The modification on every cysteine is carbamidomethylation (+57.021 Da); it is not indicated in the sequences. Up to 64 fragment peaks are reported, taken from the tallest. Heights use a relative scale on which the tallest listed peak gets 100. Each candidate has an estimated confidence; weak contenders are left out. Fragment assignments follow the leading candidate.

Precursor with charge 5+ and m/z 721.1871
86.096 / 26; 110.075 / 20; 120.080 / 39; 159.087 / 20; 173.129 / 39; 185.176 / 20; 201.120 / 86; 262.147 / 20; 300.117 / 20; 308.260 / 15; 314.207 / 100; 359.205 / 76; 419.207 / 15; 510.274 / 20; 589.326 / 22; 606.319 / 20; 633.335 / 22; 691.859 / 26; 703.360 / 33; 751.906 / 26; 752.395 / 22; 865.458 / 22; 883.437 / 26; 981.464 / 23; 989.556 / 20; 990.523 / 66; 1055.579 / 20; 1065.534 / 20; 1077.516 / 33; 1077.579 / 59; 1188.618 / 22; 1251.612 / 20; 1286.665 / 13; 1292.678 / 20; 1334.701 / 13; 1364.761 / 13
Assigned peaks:
* 262.147 = y2 +SR
* 359.205 = y3 +P
* 1077.579 = y9
* 703.360 = y12 2+ +LSQ
* 751.906 = y13 2+ +P
* 201.120 = b2 +SL
* 314.207 = b3 +L
* 173.129 = a2
* 300.117 = internal PSD
* 86.096 = immonium L/I
* 120.080 = immonium F
Proposed sequence: SLLVPSDFLSVHLSWLSAFPLSQPFSLHHPSR
Confidence in the match: 0.60
Neutral mass: 3600.899 Da

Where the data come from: Sampled organism(s): Homo sapiens. Tryptic peptides from 4 µg cell lysate, injected onto 2 m monolithic silica C18 capillary column (100 µm i.d.), 8 h gradient at 500 nL/min, TripleTOF 5600. Sample details: material: induced pluripotent stem cells; strain: 32R1-P32. Digestion enzyme: trypsin. Instrument used: TripleTOF 5600.